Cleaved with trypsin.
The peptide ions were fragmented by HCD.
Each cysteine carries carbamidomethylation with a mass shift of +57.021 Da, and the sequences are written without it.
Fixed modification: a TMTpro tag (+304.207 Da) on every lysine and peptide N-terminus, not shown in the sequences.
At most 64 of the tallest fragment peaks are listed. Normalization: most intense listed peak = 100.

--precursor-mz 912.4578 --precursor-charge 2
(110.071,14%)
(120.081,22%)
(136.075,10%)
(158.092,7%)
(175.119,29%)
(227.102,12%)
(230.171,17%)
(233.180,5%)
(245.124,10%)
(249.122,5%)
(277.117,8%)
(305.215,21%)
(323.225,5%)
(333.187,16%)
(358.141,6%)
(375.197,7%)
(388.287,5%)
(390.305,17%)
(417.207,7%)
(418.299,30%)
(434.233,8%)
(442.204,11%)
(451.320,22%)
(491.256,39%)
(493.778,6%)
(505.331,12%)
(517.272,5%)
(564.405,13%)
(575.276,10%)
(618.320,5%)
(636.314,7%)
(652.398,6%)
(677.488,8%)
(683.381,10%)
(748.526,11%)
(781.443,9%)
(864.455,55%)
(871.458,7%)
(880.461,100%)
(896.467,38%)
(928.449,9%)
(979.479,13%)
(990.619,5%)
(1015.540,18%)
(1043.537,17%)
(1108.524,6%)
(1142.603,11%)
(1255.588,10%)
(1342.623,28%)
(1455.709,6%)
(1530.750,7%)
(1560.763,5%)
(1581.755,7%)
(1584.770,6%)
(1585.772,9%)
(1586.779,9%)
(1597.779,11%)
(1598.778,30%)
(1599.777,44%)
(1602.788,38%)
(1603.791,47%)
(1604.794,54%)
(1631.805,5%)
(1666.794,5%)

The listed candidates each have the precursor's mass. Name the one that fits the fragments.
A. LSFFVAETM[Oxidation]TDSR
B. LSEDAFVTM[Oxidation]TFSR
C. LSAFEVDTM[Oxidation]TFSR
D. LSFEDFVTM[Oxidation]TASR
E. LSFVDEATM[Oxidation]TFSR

Select D (LSFEDFVTM[Oxidation]TASR). How many b and y ions does each candidate match? 4 for A, 3 for B, 3 for C, 11 for D and 4 for E.

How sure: confident, 99%
Assignments: 120.081 (F immonium); 158.092 (y1-NH3); 175.119 (y1); 245.124 (y2-NH3); 305.215 (whole tag); 333.187 (y3); 390.305 (a1); 417.207 (y4-NH3); 418.299 (b1); 434.233 (y4); 505.331 (b2); 517.272 (y5-CH4SO); 618.320 (y6-CH4SO); 652.398 (b3); 781.443 (b4); 864.455 (y8-CH4SO); 880.461 (prec-CH4SO²⁺); 896.467 (b5); 928.449 (y8); 979.479 (y9-CH4SO); 1015.540 (a6); 1043.537 (b6); 1108.524 (y10-CH4SO); 1142.603 (b7); 1255.588 (y11-CH4SO); 1342.623 (y12-CH4SO); 1631.805 (b12-H2O)